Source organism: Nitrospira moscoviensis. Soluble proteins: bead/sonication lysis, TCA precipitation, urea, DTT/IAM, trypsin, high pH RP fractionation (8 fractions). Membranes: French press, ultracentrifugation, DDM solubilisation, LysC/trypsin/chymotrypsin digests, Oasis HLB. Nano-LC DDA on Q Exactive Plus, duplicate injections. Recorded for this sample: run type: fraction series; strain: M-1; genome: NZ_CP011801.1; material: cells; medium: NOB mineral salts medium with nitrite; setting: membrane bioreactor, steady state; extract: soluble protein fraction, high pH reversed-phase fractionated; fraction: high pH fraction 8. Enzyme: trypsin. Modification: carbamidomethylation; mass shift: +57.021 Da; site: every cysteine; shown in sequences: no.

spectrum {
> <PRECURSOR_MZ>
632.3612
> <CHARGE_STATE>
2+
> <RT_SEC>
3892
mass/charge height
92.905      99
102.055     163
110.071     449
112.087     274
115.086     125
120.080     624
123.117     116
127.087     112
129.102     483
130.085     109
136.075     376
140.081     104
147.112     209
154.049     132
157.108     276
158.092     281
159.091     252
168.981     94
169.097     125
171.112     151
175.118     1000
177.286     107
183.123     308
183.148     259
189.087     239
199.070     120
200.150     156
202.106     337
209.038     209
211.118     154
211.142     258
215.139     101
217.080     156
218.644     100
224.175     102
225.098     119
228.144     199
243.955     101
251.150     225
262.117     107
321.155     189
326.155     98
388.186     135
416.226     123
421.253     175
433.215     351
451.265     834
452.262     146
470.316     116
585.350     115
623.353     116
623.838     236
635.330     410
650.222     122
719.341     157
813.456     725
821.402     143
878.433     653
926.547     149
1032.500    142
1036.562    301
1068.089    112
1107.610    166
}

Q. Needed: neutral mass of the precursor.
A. From (m/z − 1.00728) × 2 we get 1262.708 Da.

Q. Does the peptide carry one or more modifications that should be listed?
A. No.

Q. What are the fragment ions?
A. y1 (175.118), y3 (451.265), b7 (813.456), immonium F (120.080), immonium Y (136.075), y1-NH3 (158.092), y1-H2O (157.108), immonium R-NH3 (112.087), b2 (228.144), y2-NH3 (321.155), b4-NH3 (421.253), y9 (1107.610), a2 (200.150), b2-NH3 (211.118), b8 (926.547), prec-H2O++ (623.353), b5 (585.350)

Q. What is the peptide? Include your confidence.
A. RAPLFLDLYR, 0.99

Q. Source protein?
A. Putative 2-oxoglutarate-Fe(II) oxygenase superfamily (NITMOv2_0492, A0A0K2G7K3), residues 84 to 93.

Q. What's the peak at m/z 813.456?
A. m/z 813.456: b7, the first 7 residues (RAPLFLD), charge 1+.

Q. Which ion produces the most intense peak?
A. m/z 175.118 is due to y1, that is, the last residue (R), charge 1+.